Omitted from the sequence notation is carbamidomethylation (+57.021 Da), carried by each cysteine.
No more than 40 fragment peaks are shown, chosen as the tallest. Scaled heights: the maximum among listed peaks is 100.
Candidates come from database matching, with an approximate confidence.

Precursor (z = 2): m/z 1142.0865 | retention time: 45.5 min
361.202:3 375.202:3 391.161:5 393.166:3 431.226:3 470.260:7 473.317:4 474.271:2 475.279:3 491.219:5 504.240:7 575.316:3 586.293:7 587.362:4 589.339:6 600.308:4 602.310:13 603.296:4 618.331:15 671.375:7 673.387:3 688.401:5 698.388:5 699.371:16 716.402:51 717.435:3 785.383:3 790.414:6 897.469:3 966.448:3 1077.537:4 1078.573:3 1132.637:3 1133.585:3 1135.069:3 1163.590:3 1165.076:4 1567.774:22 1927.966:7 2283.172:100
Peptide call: ILENFVPTYESTVTSQLWR (prob. 0.90)
PTMs: none | Molecular formula: C105H159N25O32 | Mass error: +0.1 ppm | Explained intensity: 69% | From protein: Glutamyl-tRNA(Gln) amidotransferase subunit A (gatA, B8GZJ5)
Peak identities:
y(2)	361.202
internal-ENF	391.161
b(4)	470.260
b(5)-NH3	600.308
y(5)-H2O	671.375
a(6)	688.401
b(6)-H2O	698.388
b(6)-NH3	699.371
b(6)	716.402
y(6)	790.414
b(8)-NH3	897.469
parent-NH3++	1133.585
y(13)	1567.774
y(16)	1927.966
parent	2283.172

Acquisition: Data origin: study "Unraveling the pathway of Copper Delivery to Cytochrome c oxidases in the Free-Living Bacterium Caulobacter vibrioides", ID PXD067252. The sample originates from Caulobacter vibrioides NA1000. The sample: strain: NA1000; material: whole cells. Digestion: trypsin. MS instrument: timsTOF Pro.